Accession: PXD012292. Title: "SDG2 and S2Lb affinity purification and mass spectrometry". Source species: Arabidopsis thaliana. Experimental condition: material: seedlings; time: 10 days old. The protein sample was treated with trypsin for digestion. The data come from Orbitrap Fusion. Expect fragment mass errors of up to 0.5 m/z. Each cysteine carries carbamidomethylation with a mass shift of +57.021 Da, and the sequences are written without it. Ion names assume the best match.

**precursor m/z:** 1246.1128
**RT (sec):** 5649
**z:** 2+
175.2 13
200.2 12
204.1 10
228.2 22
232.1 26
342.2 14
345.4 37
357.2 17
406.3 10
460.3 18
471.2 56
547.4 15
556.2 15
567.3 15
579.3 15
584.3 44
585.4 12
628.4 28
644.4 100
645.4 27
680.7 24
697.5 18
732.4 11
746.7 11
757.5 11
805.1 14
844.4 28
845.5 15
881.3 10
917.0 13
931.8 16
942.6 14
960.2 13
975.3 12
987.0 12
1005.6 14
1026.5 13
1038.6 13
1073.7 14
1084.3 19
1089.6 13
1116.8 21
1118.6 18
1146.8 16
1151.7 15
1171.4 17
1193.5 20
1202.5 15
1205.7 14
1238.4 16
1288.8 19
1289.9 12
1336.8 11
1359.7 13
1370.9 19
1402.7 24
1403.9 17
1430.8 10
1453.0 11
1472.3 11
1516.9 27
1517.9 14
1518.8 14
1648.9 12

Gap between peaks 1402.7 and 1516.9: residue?
The gap equals 114.2 and corresponds to asparagine (N), which has a residue mass of 114.0.

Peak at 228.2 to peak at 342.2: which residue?
Difference 114.0, in line with asparagine (N) (residue mass 114.0).

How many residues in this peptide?
It contains 22 residues.

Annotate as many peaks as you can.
{"y1 +R": 175.2, "y2 +G": 232.1, "y3 +I": 345.4, "y4 +D": 460.3, "y5 +S": 547.4, "y6 +P": 644.4, "y7 +L": 757.5, "y10 +NSC": 1118.6, "y12 +GL": 1288.8, "y13 +N": 1402.7, "y14 +N": 1516.9, "b2 +NL": 228.2, "b3 +N": 342.2, "b4 +E": 471.2, "b5 +I": 584.3, "b6 +I": 697.5, "b7 +F": 844.4, "b8 +M": 975.3, "b9 +N": 1089.6, "b5-NH3": 567.3, "a2": 200.2, "b5 isotope": 585.4, "y6 isotope": 645.4, "b7 isotope": 845.5, "y12 isotope": 1289.9, "y13 isotope": 1403.9, "y14 isotope": 1517.9}

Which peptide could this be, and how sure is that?
1. NLNEIIFMNNGLNSCLPSDIGR	near certain, 99%

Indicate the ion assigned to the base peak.
The ion y6 gives the peak at m/z 644.4; it corresponds to the last 6 residues (PSDIGR), charge 1+.

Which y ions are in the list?
y1, y2, y3, y4, y5, y6, y7, y10, y12, y13 and y14.